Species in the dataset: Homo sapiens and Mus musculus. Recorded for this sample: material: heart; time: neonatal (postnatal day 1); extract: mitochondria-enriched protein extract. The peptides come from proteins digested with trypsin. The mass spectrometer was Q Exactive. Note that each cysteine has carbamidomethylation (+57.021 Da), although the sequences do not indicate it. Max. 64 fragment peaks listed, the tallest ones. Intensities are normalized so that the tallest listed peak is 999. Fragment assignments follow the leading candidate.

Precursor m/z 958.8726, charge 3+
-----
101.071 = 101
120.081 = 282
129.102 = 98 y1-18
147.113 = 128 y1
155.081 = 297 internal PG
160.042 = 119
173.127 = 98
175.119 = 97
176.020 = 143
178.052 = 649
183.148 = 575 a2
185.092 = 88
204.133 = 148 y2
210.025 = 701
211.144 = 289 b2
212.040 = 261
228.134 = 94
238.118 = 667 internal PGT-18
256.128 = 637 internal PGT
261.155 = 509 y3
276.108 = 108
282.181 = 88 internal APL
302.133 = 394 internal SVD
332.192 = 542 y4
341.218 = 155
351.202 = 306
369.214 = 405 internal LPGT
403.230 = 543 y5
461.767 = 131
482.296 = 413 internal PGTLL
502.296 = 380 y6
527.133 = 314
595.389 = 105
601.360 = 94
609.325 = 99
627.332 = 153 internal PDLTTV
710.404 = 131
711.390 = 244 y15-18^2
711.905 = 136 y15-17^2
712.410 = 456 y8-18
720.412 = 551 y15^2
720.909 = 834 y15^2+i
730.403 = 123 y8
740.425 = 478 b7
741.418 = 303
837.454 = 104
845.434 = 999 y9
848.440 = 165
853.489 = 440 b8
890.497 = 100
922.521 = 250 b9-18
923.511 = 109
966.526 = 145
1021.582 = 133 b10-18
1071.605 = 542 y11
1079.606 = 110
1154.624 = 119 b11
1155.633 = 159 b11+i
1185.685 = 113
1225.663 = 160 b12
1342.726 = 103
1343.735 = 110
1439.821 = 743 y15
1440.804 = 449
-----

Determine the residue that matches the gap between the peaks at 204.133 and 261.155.
A difference of 57.022 is observed; it matches glycine (G), residue mass 57.021.

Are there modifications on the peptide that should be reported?
Modifications to report: none.

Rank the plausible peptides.
LPDLTTVISVDAPLPGTLLLDDIVAAGGK [near certain]

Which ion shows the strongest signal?
What appears at m/z 845.434 is y9, namely the last 9 residues (DDIVAAGGK), charge 1+.

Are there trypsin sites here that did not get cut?
No missed cleavages.

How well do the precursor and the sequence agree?
That is an error of -1.4 ppm, since the calculated m/z is 958.8740.

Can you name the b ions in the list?
b2, b7, b8, b11 and b12.